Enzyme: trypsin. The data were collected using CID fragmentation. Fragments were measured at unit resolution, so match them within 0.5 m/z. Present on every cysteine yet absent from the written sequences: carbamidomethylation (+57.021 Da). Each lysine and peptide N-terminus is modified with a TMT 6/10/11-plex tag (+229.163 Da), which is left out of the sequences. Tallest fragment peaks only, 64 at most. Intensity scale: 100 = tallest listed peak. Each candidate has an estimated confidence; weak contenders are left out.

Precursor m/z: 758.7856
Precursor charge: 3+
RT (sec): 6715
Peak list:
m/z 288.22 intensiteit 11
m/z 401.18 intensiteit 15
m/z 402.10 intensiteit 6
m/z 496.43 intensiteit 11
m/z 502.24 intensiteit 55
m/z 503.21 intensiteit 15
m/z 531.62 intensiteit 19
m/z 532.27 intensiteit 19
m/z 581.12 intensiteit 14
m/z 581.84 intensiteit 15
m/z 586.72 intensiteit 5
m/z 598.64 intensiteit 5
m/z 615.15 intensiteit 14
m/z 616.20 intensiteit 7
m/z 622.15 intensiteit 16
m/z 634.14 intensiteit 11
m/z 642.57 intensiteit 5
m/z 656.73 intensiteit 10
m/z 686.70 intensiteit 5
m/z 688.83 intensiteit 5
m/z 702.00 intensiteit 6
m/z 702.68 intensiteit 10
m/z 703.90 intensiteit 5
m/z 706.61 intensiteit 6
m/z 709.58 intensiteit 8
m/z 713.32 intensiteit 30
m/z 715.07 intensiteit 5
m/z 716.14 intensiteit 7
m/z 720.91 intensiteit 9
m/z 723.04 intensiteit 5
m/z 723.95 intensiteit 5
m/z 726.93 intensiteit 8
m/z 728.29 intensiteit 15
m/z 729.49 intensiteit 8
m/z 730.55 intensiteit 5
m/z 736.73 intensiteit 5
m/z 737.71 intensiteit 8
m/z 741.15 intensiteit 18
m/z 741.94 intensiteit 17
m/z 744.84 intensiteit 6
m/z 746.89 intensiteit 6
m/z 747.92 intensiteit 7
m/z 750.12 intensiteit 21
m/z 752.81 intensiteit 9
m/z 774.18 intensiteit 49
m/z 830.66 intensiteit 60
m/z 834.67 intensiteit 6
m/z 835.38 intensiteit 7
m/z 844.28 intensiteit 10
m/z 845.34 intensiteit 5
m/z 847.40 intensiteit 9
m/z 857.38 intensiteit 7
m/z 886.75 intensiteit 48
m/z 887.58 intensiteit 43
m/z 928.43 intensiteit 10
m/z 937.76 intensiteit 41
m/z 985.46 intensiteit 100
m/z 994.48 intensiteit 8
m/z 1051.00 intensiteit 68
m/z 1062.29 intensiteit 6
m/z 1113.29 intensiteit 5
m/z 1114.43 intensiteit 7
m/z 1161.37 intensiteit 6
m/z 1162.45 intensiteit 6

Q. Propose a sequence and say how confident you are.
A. QYLPIFAVQQELLTIIR (very strong, 99%)

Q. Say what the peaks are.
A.
y8	985.46
b16++	1051.00
b12++	830.66
y4	502.24
b11++	774.18
b13++	886.75
b14++	937.76
b4-H2O	713.32
y3	401.18
y6	728.29
y4 isotope	503.21
y5	615.15
b8++	581.12
y2	288.22
b3	634.14
b5	844.28
b14-H2O++	928.43
prec-H2O+++	752.81
y7	857.38
b8	1161.37
b7	1062.29
b8 isotope	1162.45
y11++	642.57
b5 isotope	845.34

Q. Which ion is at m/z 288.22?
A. The peak at m/z 288.22 is y2: the last 2 residues (IR), charge 1+.

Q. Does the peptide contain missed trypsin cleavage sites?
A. Zero.

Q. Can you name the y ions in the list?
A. y2, y3, y4, y5, y6, y7, y8 and y11.

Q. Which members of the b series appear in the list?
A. b3, b5, b7, b8, b11, b12, b13, b14 and b16.